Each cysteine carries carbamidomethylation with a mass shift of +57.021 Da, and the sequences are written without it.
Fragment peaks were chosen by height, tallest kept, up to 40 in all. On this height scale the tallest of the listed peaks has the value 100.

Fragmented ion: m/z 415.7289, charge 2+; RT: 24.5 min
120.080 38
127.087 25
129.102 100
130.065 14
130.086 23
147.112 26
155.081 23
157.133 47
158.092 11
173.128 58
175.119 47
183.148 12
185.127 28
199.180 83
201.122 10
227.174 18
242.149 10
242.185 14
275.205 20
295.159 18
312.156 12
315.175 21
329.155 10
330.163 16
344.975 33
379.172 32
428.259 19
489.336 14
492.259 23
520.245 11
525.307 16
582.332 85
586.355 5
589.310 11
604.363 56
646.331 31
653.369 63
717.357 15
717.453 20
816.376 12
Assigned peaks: {"y1 +R": 175.119, "y3 +GM(+15.99)": 379.172, "y4 +I": 492.259, "y5 +P": 589.310, "y5(2+)": 295.159, "y6 +G": 646.331, "b2 +IA": 185.127, "b3 +G": 242.149, "y1-NH3": 158.092, "y3-CH4SO": 315.175, "y4-CH4SO": 428.259, "y6-CH4SO": 582.332, "y7-CH4SO": 653.369, "a2": 157.133}
Peptide candidates:
* IAGPIGM(+15.99)R, confident, 99%
PTMs: oxidation on M7
Calculated mass: 829.4480 Da
Intensity explained: 39%
Observed mass: 829.443 Da

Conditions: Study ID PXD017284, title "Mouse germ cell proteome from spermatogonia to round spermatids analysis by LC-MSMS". Taxon: Mus musculus. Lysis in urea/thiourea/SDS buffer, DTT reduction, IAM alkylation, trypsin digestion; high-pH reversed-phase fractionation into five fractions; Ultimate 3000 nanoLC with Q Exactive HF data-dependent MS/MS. Experimental condition: material: male germ cells; fraction: fraction 5. For digestion, trypsin was used. The measurements used Q Exactive HF as the mass spectrometer and HCD for fragmentation.